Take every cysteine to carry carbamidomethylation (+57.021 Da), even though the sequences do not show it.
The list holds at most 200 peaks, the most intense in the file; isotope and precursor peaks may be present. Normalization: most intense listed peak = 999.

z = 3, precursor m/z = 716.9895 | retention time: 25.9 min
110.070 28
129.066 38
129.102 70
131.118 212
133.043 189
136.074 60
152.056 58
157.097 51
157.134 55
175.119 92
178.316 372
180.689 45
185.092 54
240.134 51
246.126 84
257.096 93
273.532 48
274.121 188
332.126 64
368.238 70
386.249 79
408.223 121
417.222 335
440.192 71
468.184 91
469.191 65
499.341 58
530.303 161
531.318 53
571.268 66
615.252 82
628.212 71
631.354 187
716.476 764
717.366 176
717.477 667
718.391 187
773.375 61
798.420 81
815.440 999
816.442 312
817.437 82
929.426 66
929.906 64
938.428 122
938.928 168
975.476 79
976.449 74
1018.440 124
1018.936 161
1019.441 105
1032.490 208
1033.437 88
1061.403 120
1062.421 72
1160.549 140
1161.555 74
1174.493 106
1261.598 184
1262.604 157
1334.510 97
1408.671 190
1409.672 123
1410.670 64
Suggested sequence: ICGESGHFTQGCPSTLGANR, almost certain
Modifications: only the fixed ones
Calculated monoisotopic mass: 2147.9477 Da
Precursor mass error: -0.5 ppm
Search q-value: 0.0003
Neutral mass: 2147.947 Da
Residues whose order the peaks leave open: G3-G6, P13-S14, G17-N19
Peak identities: 110.070: imm. H | 129.066: GA internal | 133.043: imm. C(cam) | 157.097: PS-CO internal | 175.119: y(1) | 185.092: PS internal | 246.126: a(2) | 274.121: b(2) | 408.223: y(8)²⁺ | 417.222: y(4) | 530.303: y(5) | 631.354: y(6) | 773.375: y(14)²⁺ | 798.420: y(8)-NH3 | 815.440: y(8) | 816.442: y(8) 13C | 929.426: y(18)-H2O²⁺ | 929.906: y(18)-NH3²⁺ | 938.428: y(18)²⁺ | 938.928: y(18)²⁺ 13C | 975.476: y(9) | 1018.440: y(19)²⁺ | 1018.936: y(19)²⁺ 13C | 1019.441: y(19)²⁺ 13C2 | 1032.490: y(10) | 1160.549: y(11) | 1161.555: y(11) 13C | 1174.493: b(11) | 1261.598: y(12) | 1262.604: y(12) 13C | 1334.510: b(12) | 1408.671: y(13) | 1409.672: y(13) 13C | 1410.670: y(13) 13C2

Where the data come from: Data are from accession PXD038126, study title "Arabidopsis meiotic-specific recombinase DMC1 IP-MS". Sample organism: Arabidopsis thaliana. Enzyme used for proteolysis: trypsin. Acquisition: HCD on Orbitrap Fusion Lumos.